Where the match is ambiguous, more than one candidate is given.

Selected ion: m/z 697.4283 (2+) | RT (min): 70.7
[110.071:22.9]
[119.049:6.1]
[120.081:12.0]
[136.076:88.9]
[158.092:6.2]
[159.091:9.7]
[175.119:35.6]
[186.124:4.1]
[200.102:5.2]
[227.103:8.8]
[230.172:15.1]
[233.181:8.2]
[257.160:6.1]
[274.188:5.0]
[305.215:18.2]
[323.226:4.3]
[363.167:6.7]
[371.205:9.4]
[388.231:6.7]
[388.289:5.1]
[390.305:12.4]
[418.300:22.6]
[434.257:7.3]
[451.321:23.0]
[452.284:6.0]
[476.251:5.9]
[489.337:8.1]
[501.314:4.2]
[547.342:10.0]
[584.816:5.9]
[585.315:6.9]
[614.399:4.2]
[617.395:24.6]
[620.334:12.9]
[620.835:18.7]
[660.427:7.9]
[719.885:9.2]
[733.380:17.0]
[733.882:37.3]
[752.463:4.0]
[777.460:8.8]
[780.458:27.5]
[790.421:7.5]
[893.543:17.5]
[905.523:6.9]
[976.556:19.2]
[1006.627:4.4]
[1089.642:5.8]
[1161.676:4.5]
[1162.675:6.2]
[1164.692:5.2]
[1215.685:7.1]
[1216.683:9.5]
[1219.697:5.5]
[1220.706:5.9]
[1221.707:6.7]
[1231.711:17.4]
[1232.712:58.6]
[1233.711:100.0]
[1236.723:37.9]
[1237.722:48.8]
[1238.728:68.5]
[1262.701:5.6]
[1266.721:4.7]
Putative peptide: [TMTpro]-LAQYLINVR
Probability correct: 99%
Elemental formula: C58[13C]7H109N15[15N]2O16
Theoretical neutral mass: 1392.8414 Da
Mass error: +0.5 ppm
Explained intensity: 35%
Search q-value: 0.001
Taxon: Homo sapiens
Neutral mass: 1392.842 Da
Cleavage: one end was not made by the enzyme
Order not shown by the fragments: none
Fragment ions:
175.119	y1
274.188	y2
388.231	y3
501.314	y4
614.399	y5
777.460	y6
905.523	y7
976.556	y8
418.300	b1
489.337	b2
617.395	b3
780.458	b4
893.543	b5
1006.627	b6
158.092	y1-NH3
257.160	y2-NH3
371.205	y3-NH3
390.305	a1
752.463	a4
363.167	int. AQY
476.251	int. AQYL
136.076	immonium Y
305.215	whole tag

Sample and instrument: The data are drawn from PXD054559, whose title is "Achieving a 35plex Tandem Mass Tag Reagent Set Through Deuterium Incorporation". Biological source: Homo sapiens. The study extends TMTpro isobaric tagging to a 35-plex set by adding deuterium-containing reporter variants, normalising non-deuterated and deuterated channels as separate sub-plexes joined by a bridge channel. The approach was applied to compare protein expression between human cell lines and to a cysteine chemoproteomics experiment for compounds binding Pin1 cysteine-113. Experimental condition: material: cells. Enzyme: trypsin. Fragmentation = HCD.